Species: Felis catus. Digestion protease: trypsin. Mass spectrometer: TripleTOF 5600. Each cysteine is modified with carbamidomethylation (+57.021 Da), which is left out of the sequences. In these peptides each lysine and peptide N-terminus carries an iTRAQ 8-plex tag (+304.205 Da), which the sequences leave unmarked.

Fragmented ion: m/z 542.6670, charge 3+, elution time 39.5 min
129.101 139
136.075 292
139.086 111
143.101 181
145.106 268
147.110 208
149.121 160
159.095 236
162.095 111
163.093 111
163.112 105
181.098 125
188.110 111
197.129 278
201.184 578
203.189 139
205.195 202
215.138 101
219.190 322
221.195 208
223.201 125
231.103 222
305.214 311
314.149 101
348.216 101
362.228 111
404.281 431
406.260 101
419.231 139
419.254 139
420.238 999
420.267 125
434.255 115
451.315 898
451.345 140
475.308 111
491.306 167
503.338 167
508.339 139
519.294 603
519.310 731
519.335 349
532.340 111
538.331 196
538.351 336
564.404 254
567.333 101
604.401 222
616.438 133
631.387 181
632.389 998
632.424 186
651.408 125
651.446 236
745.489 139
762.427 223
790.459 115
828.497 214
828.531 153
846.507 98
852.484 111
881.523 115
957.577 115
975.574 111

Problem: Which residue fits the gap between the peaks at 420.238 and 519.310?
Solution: The interval measures 99.072 and matches valine (V), residue mass 99.068.

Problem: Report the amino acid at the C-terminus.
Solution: K = lysine.

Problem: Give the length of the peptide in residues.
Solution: A total of 9 residues.

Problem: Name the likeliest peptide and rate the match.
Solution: DVLLTELSK, probability 99%

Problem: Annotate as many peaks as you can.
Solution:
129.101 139 unknown
136.075 292 unknown
139.086 111 unknown
143.101 181 unknown
145.106 268 unknown
147.110 208 unknown
149.121 160 unknown
159.095 236 unknown
162.095 111 unknown
163.093 111 unknown
163.112 105 unknown
181.098 125 unknown
188.110 111 unknown
197.129 278 unknown
201.184 578 unknown
203.189 139 unknown
205.195 202 unknown
215.138 101 unknown
219.190 322 unknown
221.195 208 unknown
223.201 125 unknown
231.103 222 unknown
305.214 311 intact tag
314.149 101 unknown
348.216 101 unknown
362.228 111 unknown
404.281 431 unknown
406.260 101 unknown
419.231 139 unknown
419.254 139 unknown
420.238 999 b1
420.267 125 unknown
434.255 115 unknown
451.315 898 y1
451.345 140 unknown
475.308 111 unknown
491.306 167 a2
503.338 167 unknown
508.339 139 unknown
519.294 603 unknown
519.310 731 b2
519.335 349 unknown
532.340 111 unknown
538.331 196 unknown
538.351 336 y2
564.404 254 unknown
567.333 101 unknown
604.401 222 a3
616.438 133 unknown
631.387 181 unknown
632.389 998 b3
632.424 186 unknown
651.408 125 unknown
651.446 236 y3
745.489 139 b4
762.427 223 unknown
790.459 115 unknown
828.497 214 unknown
828.531 153 unknown
846.507 98 b5
852.484 111 unknown
881.523 115 y5
957.577 115 unknown
975.574 111 b6